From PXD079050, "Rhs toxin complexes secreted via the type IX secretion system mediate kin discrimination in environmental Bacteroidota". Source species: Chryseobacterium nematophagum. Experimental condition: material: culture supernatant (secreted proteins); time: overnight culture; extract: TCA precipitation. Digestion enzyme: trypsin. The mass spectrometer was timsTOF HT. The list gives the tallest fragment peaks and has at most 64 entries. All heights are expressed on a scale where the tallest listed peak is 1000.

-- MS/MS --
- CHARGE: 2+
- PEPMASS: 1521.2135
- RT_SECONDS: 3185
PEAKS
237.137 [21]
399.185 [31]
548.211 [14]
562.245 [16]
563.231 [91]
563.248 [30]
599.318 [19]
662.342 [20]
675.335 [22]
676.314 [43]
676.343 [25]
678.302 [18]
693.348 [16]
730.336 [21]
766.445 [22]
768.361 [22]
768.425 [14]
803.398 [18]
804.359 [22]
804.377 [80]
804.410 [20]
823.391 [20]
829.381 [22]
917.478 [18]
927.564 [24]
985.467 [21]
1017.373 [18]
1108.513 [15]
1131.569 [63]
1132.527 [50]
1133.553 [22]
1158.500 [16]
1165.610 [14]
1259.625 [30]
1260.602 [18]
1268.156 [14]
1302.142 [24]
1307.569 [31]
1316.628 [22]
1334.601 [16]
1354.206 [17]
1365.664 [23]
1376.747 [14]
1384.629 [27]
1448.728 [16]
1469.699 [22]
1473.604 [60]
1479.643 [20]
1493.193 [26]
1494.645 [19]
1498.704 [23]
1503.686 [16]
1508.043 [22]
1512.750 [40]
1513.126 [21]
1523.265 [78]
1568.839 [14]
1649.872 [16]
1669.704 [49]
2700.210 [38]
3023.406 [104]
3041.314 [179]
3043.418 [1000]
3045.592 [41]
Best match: DLLSTYEYDGDNSPVIQGSALGALNGDEK
Estimated confidence: probable, 90%
Calculated mass: 3040.4149 Da | Error: -0.8 ppm | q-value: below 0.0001 | Taxon: Chryseobacterium nematophagum | Residues the ladder does not order: D1-L3, S4-Y6, E7-Y8, D9-S13, P14-V15, G18-L21, G22-A23, N25-K29
Peak identities:
* 804.377 = b7-H2O
* 1131.569 = y12
* 1473.604 = b13
* 1669.704 = b15
* 2700.210 = y26
* 1259.625 = y13
* 675.335 = y6
* 985.467 = b8
* 803.398 = y8
* 562.245 = y5
* 693.348 = b6
* 1568.839 = y16